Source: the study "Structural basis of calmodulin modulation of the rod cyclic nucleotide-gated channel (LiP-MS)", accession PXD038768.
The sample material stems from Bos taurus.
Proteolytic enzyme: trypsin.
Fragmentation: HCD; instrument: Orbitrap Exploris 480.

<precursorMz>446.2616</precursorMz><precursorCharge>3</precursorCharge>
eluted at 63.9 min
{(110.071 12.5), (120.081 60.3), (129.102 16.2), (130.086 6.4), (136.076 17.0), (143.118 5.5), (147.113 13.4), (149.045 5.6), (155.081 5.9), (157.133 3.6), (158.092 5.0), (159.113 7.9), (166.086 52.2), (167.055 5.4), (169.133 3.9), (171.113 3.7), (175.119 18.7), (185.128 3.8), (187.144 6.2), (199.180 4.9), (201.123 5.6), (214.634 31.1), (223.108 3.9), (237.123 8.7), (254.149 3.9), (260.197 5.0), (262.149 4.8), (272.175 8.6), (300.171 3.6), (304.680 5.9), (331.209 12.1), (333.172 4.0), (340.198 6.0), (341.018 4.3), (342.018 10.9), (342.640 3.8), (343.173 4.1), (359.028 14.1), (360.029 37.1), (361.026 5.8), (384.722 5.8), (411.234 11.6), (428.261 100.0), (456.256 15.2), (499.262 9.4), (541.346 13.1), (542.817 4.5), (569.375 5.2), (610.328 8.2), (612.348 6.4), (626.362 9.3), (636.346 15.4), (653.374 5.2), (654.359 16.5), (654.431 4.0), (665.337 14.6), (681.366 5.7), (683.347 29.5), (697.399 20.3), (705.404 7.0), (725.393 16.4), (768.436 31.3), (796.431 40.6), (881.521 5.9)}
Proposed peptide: INRDPSLLPGVR, 99%
Molecular formula: C58H101N19O17
Monoisotopic mass: 1335.7623 Da
Precursor mass error: +0.5 ppm
Taxon: Bos taurus
Stretches of unproven order: N2-D4, P5-S6, G10-V11
Peak identities:
{(110.071 12.5) [?], (120.081 60.3) [?], (129.102 16.2) [?], (130.086 6.4) [?], (136.076 17.0) [?], (143.118 5.5) [?], (147.113 13.4) [?], (149.045 5.6) [?], (155.081 5.9) [?], (157.133 3.6) [?], (158.092 5.0) [y1-NH3], (159.113 7.9) [?], (166.086 52.2) [?], (167.055 5.4) [?], (169.133 3.9) [?], (171.113 3.7) [?], (175.119 18.7) [y1], (185.128 3.8) [?], (187.144 6.2) [?], (199.180 4.9) [?], (201.123 5.6) [?], (214.634 31.1) [y4^2], (223.108 3.9) [?], (237.123 8.7) [?], (254.149 3.9) [int. PGV], (260.197 5.0) [?], (262.149 4.8) [?], (272.175 8.6) [?], (300.171 3.6) [?], (304.680 5.9) [?], (331.209 12.1) [y3], (333.172 4.0) [b6-H2O^2], (340.198 6.0) [?], (341.018 4.3) [?], (342.018 10.9) [?], (342.640 3.8) [?], (343.173 4.1) [?], (359.028 14.1) [?], (360.029 37.1) [?], (361.026 5.8) [?], (384.722 5.8) [?], (411.234 11.6) [y4-NH3], (428.261 100.0) [y4], (456.256 15.2) [?], (499.262 9.4) [b4], (541.346 13.1) [y5], (542.817 4.5) [?], (569.375 5.2) [?], (610.328 8.2) [?], (612.348 6.4) [y11^2], (626.362 9.3) [?], (636.346 15.4) [?], (653.374 5.2) [?], (654.359 16.5) [?], (654.431 4.0) [y6], (665.337 14.6) [b6-H2O], (681.366 5.7) [?], (683.347 29.5) [b6], (697.399 20.3) [?], (705.404 7.0) [?], (725.393 16.4) [?], (768.436 31.3) [a7], (796.431 40.6) [b7], (881.521 5.9) [?]}